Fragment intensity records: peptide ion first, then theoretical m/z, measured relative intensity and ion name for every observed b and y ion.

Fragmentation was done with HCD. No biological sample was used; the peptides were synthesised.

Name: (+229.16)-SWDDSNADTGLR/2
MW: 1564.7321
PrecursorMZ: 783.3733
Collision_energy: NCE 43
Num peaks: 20
175.12 52 y1
288.20 4 y2
317.20 31 b1
345.22 11 y3
446.27 100 y4
503.28 7 b2
561.30 4 y5
618.31 21 b3
632.34 3 y6
733.34 24 b4
746.38 2 y7
820.37 7 b5
833.41 18 y8
934.41 8 b6
948.44 10 y9
1005.45 2 b7
1063.47 2 y10
1120.47 6 b8
1249.54 2 y11
1278.54 1 b10

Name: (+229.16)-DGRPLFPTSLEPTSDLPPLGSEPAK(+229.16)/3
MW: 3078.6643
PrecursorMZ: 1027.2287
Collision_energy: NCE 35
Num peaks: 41
272.69 2 y3++
345.20 9 b1
376.28 15 y1
447.31 3 y2
458.27 2 b6++
514.30 10 y8++
544.37 65 y3
557.32 2 b8++
558.32 5 b3
562.83 100 y9++
600.83 6 b9++
657.37 7 b10++
673.41 9 y4
721.90 39 b11++
760.44 10 y5
768.46 2 b5
770.42 4 b12++
770.92 3 y13++
817.46 28 y6
819.45 2 y14++
820.95 5 b13++
864.46 3 b14++
915.52 6 b6
921.98 96 b15++
930.55 11 y7
940.51 1 y16++
978.52 19 b16++
1027.04 7 b17++
1027.60 56 y8
1113.63 1 b8
1124.65 59 y9
1200.66 2 b9
1237.74 6 y10
1268.66 1 b22++
1313.74 3 b10
1352.76 1 y11
1439.79 1 y12
1442.78 17 b11
1637.89 1 y14
1842.94 14 b15
1956.03 3 b16

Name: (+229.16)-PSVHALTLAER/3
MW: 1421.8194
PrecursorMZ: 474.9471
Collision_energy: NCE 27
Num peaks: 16
175.12 15 y1
325.69 70 b4++
361.21 100 b5++
375.20 15 y3
414.26 4 b2
417.76 41 b6++
455.76 19 y8++
468.28 15 b7++
488.28 19 y4
513.32 7 b3
524.82 4 b8++
560.34 4 b9++
589.33 56 y5
650.38 7 b4
702.41 41 y6
773.45 37 y7

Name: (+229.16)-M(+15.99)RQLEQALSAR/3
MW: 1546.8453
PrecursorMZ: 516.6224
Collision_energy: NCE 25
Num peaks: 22
175.12 100 y1
223.64 2 y4++
246.16 8 y2
267.16 44 b2++
331.19 16 b3++
333.19 27 y3
377.21 4 b1
387.73 15 b4++
444.25 5 y8++
446.27 37 y4
452.25 82 b5++
508.28 8 y9++
533.31 4 b2
551.80 32 b7++
586.33 18 y10++
608.34 36 b8++
645.37 69 y6
651.86 57 b9++
687.37 56 b10++
774.41 22 y7
887.49 12 y8
1015.55 13 y9

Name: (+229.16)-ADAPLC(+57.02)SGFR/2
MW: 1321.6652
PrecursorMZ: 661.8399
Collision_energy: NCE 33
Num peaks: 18
175.12 28 y1
301.21 18 b1
322.19 2 y2
379.21 4 y3
416.23 100 b2
466.24 7 y4
487.27 34 b3
584.32 7 b4
626.27 4 y5
697.41 29 b5
739.36 2 y6
836.41 26 y7
857.44 11 b6
907.45 78 y8
944.47 6 b7
1001.49 13 b8
1022.47 17 y9
1148.56 9 b9

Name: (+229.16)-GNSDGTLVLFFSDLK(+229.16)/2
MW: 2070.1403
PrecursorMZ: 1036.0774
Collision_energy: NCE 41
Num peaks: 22
287.19 17 b1
376.28 59 y1
401.23 23 b2
488.27 13 b3
489.36 100 y2
603.29 93 b4
604.39 15 y3
660.32 19 b5
691.42 25 y4
761.36 65 b6
838.49 24 y5
874.45 89 b7
973.52 70 b8
985.56 23 y6
1086.60 35 b9
1098.64 24 y7
1197.71 9 y8
1233.67 15 b10
1310.79 4 y9
1380.74 2 b11
1468.86 6 y11
1582.80 9 b13

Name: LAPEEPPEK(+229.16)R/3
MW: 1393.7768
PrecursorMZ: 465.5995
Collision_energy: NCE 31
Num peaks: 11
175.12 4 y1
185.13 11 b2
266.69 14 y2++
379.74 3 y4++
428.27 80 y5++
492.79 43 y6++
532.38 2 y2
557.31 61 y7++
605.84 100 y8++
641.35 9 y9++
855.52 3 y5

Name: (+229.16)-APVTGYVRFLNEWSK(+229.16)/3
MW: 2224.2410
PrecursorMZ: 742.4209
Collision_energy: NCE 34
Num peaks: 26
301.21 100 b1
376.28 22 y1
398.26 2 b2
463.31 20 y2
497.33 7 b3
537.32 14 b8++
598.38 5 b4
610.85 2 b9++
649.39 33 y3
655.40 10 b5
667.40 2 b10++
704.40 2 y9++
724.42 9 b11++
778.43 8 y4
788.94 16 b12++
814.44 6 y11++
818.46 10 b6
864.97 10 y12++
881.98 3 b13++
892.47 10 y5
914.50 3 y13++
917.53 3 b7
925.49 3 b14++
963.03 89 y14++
1005.56 5 y6
1152.63 4 y7

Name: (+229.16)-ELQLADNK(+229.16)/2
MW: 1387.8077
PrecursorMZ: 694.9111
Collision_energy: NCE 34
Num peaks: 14
359.21 74 b1
376.28 34 y1
472.30 42 b2
490.32 100 y2
600.36 55 b3
605.35 28 y3
676.38 36 y4
713.44 30 b4
784.48 23 b5
789.47 28 y5
899.50 47 b6
917.53 19 y6
1013.55 10 b7
1030.61 22 y7

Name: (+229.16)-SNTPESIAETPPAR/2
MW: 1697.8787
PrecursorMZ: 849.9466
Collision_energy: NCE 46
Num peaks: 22
175.12 85 y1
246.16 6 y2
317.20 59 b1
343.21 19 y3
431.25 78 b2
440.26 100 y4
471.26 2 y9++
532.29 73 b3
541.31 36 y5
670.35 4 y6
741.39 15 y7
758.39 38 b5
845.42 49 b6
854.47 5 y8
941.51 18 y9
958.50 12 b7
1029.54 11 b8
1070.55 3 y10
1158.58 5 b9
1167.60 15 y11
1382.69 1 y13
1524.77 1 b13

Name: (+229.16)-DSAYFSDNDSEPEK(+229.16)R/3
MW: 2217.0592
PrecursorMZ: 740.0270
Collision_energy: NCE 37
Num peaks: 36
175.12 26 y1
266.69 40 y2++
345.20 28 b1
379.74 78 y4++
432.23 17 b2
444.26 4 y5++
487.78 100 y6++
503.27 40 b3
532.38 10 y2
545.29 5 y7++
602.31 50 y8++
659.83 3 y9++
661.42 1 y3
666.33 66 b4
703.34 7 y10++
758.47 24 y4
776.88 9 y11++
813.40 29 b5
858.41 7 y12++
887.51 3 y5
893.93 4 y13++
900.43 10 b6
937.44 16 y14++
974.55 13 y6
1015.46 35 b7
1022.48 17 b14++
1089.57 3 y7
1129.50 5 b8
1203.62 5 y8
1244.53 27 b9
1318.64 4 y9
1331.56 5 b10
1405.68 10 y10
1460.60 9 b11
1552.74 5 y11
1686.70 3 b13

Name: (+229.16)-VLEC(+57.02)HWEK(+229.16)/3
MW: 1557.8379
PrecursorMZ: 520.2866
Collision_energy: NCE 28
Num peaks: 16
329.24 5 b1
346.20 8 y3++
376.28 33 y1
414.73 26 y4++
434.73 70 b5++
442.32 6 b2
494.75 39 y5++
505.32 100 y2
527.77 36 b6++
571.37 43 b3
592.29 18 b7++
615.81 3 y7++
691.40 80 y3
731.40 54 b4
828.46 3 y4
868.45 19 b5

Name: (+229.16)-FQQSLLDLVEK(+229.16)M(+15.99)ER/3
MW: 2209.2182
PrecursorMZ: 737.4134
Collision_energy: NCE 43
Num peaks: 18
175.12 100 y1
304.16 28 y2
377.24 82 b1
404.73 6 y4++
451.20 2 y3
505.30 70 b2
575.33 9 y7++
633.36 46 b3
720.39 65 b4
789.44 2 y11++
833.47 37 b5
880.52 6 b11++
917.50 4 y13++
946.56 11 b6
1061.58 52 b7
1174.67 8 b8
1273.74 4 b9
1402.78 3 b10